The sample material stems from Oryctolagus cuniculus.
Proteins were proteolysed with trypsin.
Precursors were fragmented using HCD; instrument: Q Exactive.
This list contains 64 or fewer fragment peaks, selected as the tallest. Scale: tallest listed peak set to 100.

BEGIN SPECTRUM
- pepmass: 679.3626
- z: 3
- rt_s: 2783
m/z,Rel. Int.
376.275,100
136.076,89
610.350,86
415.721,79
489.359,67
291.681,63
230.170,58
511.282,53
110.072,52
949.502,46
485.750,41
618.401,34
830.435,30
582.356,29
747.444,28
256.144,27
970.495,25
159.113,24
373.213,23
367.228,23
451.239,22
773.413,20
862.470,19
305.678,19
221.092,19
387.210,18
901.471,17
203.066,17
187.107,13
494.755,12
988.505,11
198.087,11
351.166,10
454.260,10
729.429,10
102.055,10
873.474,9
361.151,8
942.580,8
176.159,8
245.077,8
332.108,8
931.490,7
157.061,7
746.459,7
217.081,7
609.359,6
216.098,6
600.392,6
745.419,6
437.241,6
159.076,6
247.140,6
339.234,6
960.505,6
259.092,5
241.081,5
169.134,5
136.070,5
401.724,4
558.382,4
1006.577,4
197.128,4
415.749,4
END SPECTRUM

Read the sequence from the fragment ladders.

The precursor has m/z 679.3626 and charge 3+, which gives a neutral mass of 2035.066 Da.

y ladder as read from the C-terminus, with water plus a proton (19.018) as the base:
y1 376.275: +357.257 = K(+229.16)
y2 489.359: +113.084 = L/I
y3 618.401: +129.042 = E
y4 747.444: +129.043 = E
y5 862.470: +115.026 = D
y6 949.502: +87.032 = S
Step from the last y ion to MH+: 1086.57 = a gap (residues unknown)

b ions: N-terminus first, starting mass one proton (1.007):
b1 367.228: +366.221 = H with the terminal +229.16
b2 454.260: +87.032 = S
b3 511.282: +57.022 = G
b4 610.350: +99.068 = V
b5 773.413: +163.063 = Y
b6 830.435: +57.022 = G
b7 901.471: +71.036 = A
b8 988.505: +87.034 = S

b 988.505 plus y 949.502 differs from the neutral mass plus two protons by 99.07 = V

The peptide (+229.16)-HSGVYGASVSDEELK(+229.16) is the match, with a theoretical mass of 2035.063 Da. The ladders do not distinguish L from I.

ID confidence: 99%
Marked peaks:
ion	m/z
immonium E	102.055
immonium H	110.072
immonium Y	136.076
int(AS)	159.076
int(SV-CO)	159.113
int(SV)	187.107
int(GAS-H2O)	198.087
int(SD)	203.066
int(GAS)	216.098
int(DE-CO)	217.081
int(YG)	221.092
whole tag	230.170
int(EE-H2O)	241.081
int(DE)	245.077
b3-H2O++	247.140
b3++	256.144
int(EE)	259.092
b4++	305.678
int(SDE)	332.108
a1+	339.234
b1+	367.228
y1+	376.275
b5++	387.210
b6++	415.721
b7++	451.239
b2+	454.260
b8-H2O++	485.750
y2+	489.359
b8++	494.755
b3+	511.282
a4+	582.356
y3-H2O+	600.392
b4+	610.350
y3+	618.401
y4-H2O+	729.429
a5+	745.419
y4+	747.444
b5+	773.413
b6+	830.435
y5+	862.470
a7+	873.474
b7+	901.471
y6-H2O+	931.490
y6+	949.502
a8+	960.505
b8-H2O+	970.495
b8+	988.505